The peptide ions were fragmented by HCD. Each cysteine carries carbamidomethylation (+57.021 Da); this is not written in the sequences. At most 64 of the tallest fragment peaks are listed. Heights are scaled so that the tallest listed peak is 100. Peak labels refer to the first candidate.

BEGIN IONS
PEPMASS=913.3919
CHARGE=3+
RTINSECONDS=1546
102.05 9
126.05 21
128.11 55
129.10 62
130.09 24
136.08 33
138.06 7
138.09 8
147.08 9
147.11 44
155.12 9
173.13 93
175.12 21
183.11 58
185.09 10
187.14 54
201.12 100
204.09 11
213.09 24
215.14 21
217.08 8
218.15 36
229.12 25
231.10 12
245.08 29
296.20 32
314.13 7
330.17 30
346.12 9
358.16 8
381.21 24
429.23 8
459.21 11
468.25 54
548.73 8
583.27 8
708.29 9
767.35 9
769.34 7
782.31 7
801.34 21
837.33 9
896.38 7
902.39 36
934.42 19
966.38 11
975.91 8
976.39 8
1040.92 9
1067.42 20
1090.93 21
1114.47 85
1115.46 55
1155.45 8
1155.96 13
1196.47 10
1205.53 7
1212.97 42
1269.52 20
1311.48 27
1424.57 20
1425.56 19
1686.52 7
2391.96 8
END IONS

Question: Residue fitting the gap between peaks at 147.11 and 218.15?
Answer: Delta = 71.04; match: alanine (A) (residue mass 71.04).

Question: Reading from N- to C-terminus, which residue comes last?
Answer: K, that is, lysine.

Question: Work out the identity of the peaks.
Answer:
- y1 +K, 147.11
- y2 +A, 218.15
- y3 +Y, 381.21
- y4 +S, 468.25
- y5 +D, 583.27
- y7 +SM, 801.34
- y8 +T, 902.39
- y10 +PD, 1114.47
- y17(2+), 975.91
- y19(2+) +TE, 1090.93
- y20(2+) +E, 1155.45
- y21(2+) +D, 1212.97
- y22(2+) +L, 1269.52
- b2 +VT, 201.12
- b4 +LD, 429.23
- y1-H2O, 129.10
- y1-NH3, 130.09
- y10-H2O(2+), 548.73
- b2-H2O, 183.11
- b3-H2O, 296.20
- a2, 173.13
- internal-DP-CO, 185.09
- internal-TL-CO, 187.14
- internal-DP, 213.09
- internal-TL, 215.14
- internal-SE, 217.08
- internal-LD, 229.12
- internal-ET, 231.10
- internal-DE, 245.08
- internal-PDT, 314.13
- internal-TLD, 330.17
- internal-DET, 346.12
- internal-LDE, 358.16
- internal-TLDE, 459.21
- E immonium, 102.05
- Y immonium, 136.08
- y20(2+) isotope, 1155.96

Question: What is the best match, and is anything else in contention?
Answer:
1. VTLDETEEGYRSEDPDTSMDSYAK | 99%

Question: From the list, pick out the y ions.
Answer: y1, y2, y3, y4, y5, y7, y8, y10, y17, y19, y20, y21 and y22.

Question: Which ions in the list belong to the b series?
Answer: b2 and b4.

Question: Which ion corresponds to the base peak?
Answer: The peak at m/z 201.12 is b2: the first 2 residues (VT), charge 1+.

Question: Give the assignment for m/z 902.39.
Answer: The peak at m/z 902.39 is assigned to y8, which represents the last 8 residues (TSMDSYAK), charge 1+.